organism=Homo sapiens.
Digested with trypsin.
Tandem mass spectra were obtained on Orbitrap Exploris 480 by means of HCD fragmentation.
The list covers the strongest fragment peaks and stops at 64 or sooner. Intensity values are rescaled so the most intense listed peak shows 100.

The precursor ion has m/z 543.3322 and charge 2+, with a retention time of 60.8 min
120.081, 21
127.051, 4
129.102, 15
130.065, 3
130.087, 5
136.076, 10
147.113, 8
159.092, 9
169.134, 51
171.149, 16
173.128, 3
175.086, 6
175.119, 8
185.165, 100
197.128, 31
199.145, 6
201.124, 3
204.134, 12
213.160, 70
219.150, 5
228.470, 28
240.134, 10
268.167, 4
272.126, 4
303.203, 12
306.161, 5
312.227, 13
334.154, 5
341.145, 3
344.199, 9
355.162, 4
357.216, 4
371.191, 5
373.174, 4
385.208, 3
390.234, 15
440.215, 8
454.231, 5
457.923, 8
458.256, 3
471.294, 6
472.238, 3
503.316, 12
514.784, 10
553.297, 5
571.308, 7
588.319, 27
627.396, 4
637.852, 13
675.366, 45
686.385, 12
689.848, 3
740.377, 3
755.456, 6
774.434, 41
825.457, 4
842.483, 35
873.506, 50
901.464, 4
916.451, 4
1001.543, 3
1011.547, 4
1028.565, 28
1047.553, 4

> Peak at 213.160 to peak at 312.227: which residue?
They sit 99.067 apart, and that matches valine (V) (residue mass 99.068).

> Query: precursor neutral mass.
1084.650 Da, the result of (m/z minus 1.00728) times 2.

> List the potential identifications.
VIVVGDLSVGK, almost certain

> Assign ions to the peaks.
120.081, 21 ?
127.051, 4 ?
129.102, 15 y1-H2O
130.065, 3 ?
130.087, 5 y1-NH3
136.076, 10 ?
147.113, 8 y1
159.092, 9 ?
169.134, 51 ?
171.149, 16 VV-CO internal
173.128, 3 LS-CO internal
175.086, 6 ?
175.119, 8 ?
185.165, 100 a2
197.128, 31 ?
199.145, 6 VV internal
201.124, 3 LS internal
204.134, 12 y2
213.160, 70 b2
219.150, 5 ?
228.470, 28 ?
240.134, 10 ?
268.167, 4 ?
272.126, 4 VGD internal
303.203, 12 y3
306.161, 5 ?
312.227, 13 b3
334.154, 5 ?
341.145, 3 ?
344.199, 9 ?
355.162, 4 ?
357.216, 4 ?
371.191, 5 VVGD internal
373.174, 4 GDLS internal
385.208, 3 VGDL internal
390.234, 15 y4
440.215, 8 ?
454.231, 5 ?
457.923, 8 ?
458.256, 3 ?
471.294, 6 ?
472.238, 3 ?
503.316, 12 y5
514.784, 10 ?
553.297, 5 ?
571.308, 7 ?
588.319, 27 ?
627.396, 4 ?
637.852, 13 ?
675.366, 45 y7
686.385, 12 ?
689.848, 3 ?
740.377, 3 ?
755.456, 6 ?
774.434, 41 y8
825.457, 4 ?
842.483, 35 ?
873.506, 50 y9
901.464, 4 ?
916.451, 4 ?
1001.543, 3 ?
1011.547, 4 ?
1028.565, 28 ?
1047.553, 4 ?

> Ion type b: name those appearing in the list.
b2 and b3.

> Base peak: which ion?
m/z 185.165 = a2; the first 2 residues (VI), charge 1+, minus CO.